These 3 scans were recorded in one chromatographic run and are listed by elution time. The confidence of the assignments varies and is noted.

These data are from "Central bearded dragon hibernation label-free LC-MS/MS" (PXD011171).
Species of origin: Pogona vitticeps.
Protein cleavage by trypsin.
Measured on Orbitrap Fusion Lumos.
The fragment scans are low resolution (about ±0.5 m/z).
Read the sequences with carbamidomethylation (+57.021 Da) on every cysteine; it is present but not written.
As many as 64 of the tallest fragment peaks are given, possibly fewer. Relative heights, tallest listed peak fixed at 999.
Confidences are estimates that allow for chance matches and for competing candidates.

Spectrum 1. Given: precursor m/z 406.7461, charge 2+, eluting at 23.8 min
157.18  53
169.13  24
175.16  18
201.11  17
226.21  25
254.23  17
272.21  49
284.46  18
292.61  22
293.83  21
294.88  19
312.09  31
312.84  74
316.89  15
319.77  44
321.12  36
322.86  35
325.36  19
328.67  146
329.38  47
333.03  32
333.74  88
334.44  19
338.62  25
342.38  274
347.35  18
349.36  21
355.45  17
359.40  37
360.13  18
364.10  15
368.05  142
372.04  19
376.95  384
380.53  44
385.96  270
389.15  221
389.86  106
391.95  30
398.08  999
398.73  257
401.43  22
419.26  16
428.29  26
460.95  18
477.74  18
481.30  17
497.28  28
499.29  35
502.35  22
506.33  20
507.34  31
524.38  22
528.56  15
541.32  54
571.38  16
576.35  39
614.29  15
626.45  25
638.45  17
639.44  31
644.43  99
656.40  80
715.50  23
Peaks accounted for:
y(1)-H2O 157.18
y(2) 272.21
y(3) 329.38
p-H2O²⁺ 398.08
p-NH3²⁺ 398.73
b(5)-NH3 524.38
b(5) 541.32
Proposed peptides: {"KAQRGPR": "outside chance, 30%", "PRKAAGGR": "outside chance, 5%", "KRAANPR": "outside chance, 5%"}
More than one peptide fits the precursor and some of the fragments.

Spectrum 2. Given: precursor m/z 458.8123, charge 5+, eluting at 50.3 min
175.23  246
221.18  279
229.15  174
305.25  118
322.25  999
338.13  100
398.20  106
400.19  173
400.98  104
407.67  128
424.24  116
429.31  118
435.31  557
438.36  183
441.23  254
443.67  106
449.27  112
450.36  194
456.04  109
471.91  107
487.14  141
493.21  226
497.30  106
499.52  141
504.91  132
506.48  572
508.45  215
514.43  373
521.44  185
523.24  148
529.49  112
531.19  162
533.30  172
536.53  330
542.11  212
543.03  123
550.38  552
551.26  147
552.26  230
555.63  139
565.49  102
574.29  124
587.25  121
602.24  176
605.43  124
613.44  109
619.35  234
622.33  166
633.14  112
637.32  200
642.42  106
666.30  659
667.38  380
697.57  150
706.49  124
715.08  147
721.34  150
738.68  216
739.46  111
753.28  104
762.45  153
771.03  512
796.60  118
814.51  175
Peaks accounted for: -
Proposed peptides: not identified

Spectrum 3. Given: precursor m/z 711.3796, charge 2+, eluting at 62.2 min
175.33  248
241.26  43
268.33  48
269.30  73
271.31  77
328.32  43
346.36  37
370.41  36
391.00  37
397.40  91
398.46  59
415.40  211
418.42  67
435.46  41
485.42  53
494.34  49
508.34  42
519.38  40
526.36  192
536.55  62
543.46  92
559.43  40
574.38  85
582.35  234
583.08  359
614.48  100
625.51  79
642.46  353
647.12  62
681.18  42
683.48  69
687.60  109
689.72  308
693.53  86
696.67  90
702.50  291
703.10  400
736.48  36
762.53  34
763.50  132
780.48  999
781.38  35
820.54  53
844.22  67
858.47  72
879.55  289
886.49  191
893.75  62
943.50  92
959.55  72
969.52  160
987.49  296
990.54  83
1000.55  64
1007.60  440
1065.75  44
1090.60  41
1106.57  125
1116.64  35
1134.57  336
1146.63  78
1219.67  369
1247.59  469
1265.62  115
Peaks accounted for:
y(1) 175.33
b(2)-H2O 241.26
y(2)-NH3 271.31
y(6)²⁺ 391.00
b(3) 415.40
y(3) 435.46
y(4)-NH3 519.38
b(4)-NH3 526.36
b(4) 543.46
y(9)²⁺ 582.35
b(5) 642.46
y(10)²⁺ 647.12
y(5) 683.48
p-H2O²⁺ 702.50
y(6)-H2O 762.53
y(6)-NH3 763.50
y(6) 780.48
y(6) 13C 781.38
a(7) 858.47
y(7) 879.55
b(7) 886.49
a(8) 959.55
b(8)-H2O 969.52
b(8) 987.49
y(8)-NH3 990.54
y(8) 1007.60
a(9) 1106.57
b(9)-H2O 1116.64
b(9) 1134.57
y(9)-NH3 1146.63
a(10) 1219.67
b(10) 1247.59
Proposed peptides: {"[+42.0106]-SERQVPFTFLR": "secure, 99%"}